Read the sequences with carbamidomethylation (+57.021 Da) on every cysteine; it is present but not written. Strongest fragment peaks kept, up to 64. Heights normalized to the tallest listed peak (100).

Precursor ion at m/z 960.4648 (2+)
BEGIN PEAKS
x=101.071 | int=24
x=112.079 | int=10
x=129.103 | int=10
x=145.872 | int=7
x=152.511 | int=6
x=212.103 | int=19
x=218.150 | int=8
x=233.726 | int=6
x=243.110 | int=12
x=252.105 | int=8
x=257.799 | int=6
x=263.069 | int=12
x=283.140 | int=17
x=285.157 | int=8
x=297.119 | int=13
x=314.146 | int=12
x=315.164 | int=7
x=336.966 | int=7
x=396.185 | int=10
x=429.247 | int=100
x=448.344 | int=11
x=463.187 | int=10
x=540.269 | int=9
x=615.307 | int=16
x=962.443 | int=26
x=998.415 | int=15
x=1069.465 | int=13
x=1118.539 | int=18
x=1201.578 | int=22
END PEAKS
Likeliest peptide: LEQNAVM[+15.9949]GVFAEGEPNAK, probability 0.90
Precursor error: +2.9 ppm
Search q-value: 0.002
From protein: ABC transporter substrate-binding protein (TPE_1665, S5ZNJ6)
Precursor neutral mass: 1918.915 Da
Order taken from the database: L1-M7, G8-V9, F10-E12, G13-E14, P15-N16, A17-K18
Annotated peaks:
m/z 101.071: imm(Q)
m/z 129.103: y1-H2O
m/z 212.103: PN internal
m/z 218.150: y2
m/z 243.110: QN internal
m/z 283.140: PNA internal
m/z 285.157: NAV internal
m/z 314.146: QNA internal
m/z 315.164: y3-NH3
m/z 429.247: y4
m/z 540.269: y5-H2O
m/z 615.307: y6
m/z 962.443: y9
m/z 1118.539: y11
m/z 1201.578: y12-CH4SO

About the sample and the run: Recorded for this sample: organism: Treponema pedis; material: cell pellet. The digestion used trypsin. The instrument used was Q Exactive.